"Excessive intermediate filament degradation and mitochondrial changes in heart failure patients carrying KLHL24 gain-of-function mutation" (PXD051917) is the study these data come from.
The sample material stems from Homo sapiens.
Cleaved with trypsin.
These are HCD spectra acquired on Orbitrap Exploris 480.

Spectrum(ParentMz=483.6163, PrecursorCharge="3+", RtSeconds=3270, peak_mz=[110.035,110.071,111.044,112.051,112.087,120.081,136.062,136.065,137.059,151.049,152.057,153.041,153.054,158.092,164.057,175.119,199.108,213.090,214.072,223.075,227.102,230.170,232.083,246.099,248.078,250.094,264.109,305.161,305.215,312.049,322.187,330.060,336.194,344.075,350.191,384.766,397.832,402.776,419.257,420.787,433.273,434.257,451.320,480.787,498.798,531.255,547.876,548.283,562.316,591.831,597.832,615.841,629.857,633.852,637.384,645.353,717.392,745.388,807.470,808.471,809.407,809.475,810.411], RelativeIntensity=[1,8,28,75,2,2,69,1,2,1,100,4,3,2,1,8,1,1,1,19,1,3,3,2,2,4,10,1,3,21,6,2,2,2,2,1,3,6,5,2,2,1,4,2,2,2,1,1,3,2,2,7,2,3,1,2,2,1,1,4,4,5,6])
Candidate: [+304.2071]-QEHIADK[+304.2071]
How sure: 0.90
Competing matches: nothing close
Elemental formula: C51[13C]14H107N13[15N]4O19
Monoisotopic mass: 1447.8280 Da
Explained intensity: 5%
Bonds covered: 5 of 6
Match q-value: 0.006
From protein: BCL11 transcription factor A (BCL11A, Q9H165)
Protein's organism: Homo sapiens
Observed mass: 1447.827 Da
Explained peaks: imm(H) (110.071), y1 (451.320), intact tag (305.215), b2 (562.316), b1 (433.273), b3(2+) (350.191), y3 (637.384)